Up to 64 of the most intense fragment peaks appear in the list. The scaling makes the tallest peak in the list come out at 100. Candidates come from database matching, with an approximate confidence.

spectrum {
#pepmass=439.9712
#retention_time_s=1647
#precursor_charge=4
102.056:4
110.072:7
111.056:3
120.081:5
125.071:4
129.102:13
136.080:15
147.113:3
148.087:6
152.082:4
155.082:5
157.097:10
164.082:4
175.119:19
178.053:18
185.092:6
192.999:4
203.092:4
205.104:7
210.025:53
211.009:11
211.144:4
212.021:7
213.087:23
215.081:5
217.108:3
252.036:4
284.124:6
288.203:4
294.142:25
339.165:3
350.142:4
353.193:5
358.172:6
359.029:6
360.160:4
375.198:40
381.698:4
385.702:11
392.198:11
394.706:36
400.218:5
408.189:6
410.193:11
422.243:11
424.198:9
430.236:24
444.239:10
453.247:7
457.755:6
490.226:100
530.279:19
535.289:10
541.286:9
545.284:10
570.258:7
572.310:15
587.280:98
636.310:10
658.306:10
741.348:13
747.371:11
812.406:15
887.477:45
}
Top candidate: KHSPPSGPVPDAPDAER (prob. 99%)
Mods: none; Formula: C75H117N23O26; Calculated monoisotopic mass: 1755.8540 Da; Precursor mass error: +1.0 ppm; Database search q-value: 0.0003; Protein match: Terpene cyclase/mutase family member (CHLRE_01g011100v5, A0A2K3E5J2); Species: Chlamydomonas reinhardtii; Neutral mass: 1755.856 Da; Order taken from the database: K1-S3, P4-P8, P10-D11, A15-E16
Explained peaks: 102.056: Imm-E, 110.072: Imm-H, 125.071: b2-NH3^2+, 155.082: int. GP, 157.097: int. SP-CO, 175.119: y1, 185.092: int. SP, 213.087: int. PD, 284.124: int. PDA, 294.142: y5^2+, 339.165: int. PPSG, 353.193: b3, 358.172: y3-NH3, 375.198: y3, 385.702: b8-H2O^2+, 394.706: b8^2+, 444.239: b9^2+, 490.226: y4, 530.279: b5-NH3, 535.289: int. PPSGPV, 570.258: y5-NH3, 587.280: y5, 658.306: y6, 887.477: b9

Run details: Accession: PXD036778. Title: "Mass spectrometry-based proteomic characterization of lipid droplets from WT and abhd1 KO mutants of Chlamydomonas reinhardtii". This sample is of Chlamydomonas reinhardtii origin. Conditions of this sample: material: isolated lipid droplets; treatment: nitrogen starvation; genotype: wild type. Digestion protease: trypsin. Spectra were acquired on Q Exactive HF.